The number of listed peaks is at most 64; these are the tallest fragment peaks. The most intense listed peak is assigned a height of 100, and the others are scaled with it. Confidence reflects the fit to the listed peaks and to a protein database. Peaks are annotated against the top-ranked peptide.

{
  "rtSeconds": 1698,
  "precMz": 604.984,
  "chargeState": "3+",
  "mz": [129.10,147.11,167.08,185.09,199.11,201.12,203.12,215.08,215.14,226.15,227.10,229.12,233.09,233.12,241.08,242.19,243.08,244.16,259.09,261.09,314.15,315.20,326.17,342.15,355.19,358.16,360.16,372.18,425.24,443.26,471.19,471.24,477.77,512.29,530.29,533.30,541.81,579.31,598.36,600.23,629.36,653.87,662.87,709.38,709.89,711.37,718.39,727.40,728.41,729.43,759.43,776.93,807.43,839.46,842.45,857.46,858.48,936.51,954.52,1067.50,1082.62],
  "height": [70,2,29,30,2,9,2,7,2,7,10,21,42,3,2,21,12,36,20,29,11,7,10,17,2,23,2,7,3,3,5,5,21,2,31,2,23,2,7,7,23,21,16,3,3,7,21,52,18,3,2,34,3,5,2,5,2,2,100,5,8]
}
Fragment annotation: {"y1": 147.11, "y2": 244.16, "y3": 315.20, "y4": 443.26, "y5": 530.29, "y6": 629.36, "y8": 857.46, "y9": 954.52, "y9++": 477.77, "y10": 1082.62, "y10++": 541.81, "y11++": 598.36, "y12++": 662.87, "y13++": 727.40, "y14++": 776.93, "y15++": 842.45, "b2": 261.09, "b3": 360.16, "y1-H2O": 129.10, "y2-H2O": 226.15, "y8-H2O": 839.46, "y9-H2O": 936.51, "y10-NH3++": 533.30, "y12-H2O++": 653.87, "y13-H2O++": 718.39, "b2-H2O": 243.08, "b3-H2O": 342.15, "b4-H2O": 471.19, "b5-H2O": 600.23, "b9-H2O": 1067.50, "a2": 233.09, "int PE-CO": 199.11, "int VE-CO": 201.12, "int PE": 227.10, "int VE": 229.12, "int EE-H2O": 241.08, "int LK": 242.19, "int EE": 259.09, "int PEV": 326.17, "int KPE": 355.19, "int VEE": 358.16, "int EEL": 372.18, "int PEVV": 425.24, "int VEEL": 471.24}
Candidate: EMVEELKPEVVSQAPK (0.99)
PTMs: none
Backbone bonds with an ion: 14 of 15
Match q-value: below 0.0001
Protein: Small ribosomal subunit protein RACK1 (NEZAVI_LOCUS9670, A0A9P0HEB6)
Location: 265-280

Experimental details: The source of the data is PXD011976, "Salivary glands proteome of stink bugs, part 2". Species sampled: Nezara viridula. Experimental condition: material: salivary glands; sex and stage: mature female; extract: soluble protein extract, trypsin digest. The proteins had been digested by trypsin. The instrument used was Q Exactive Plus.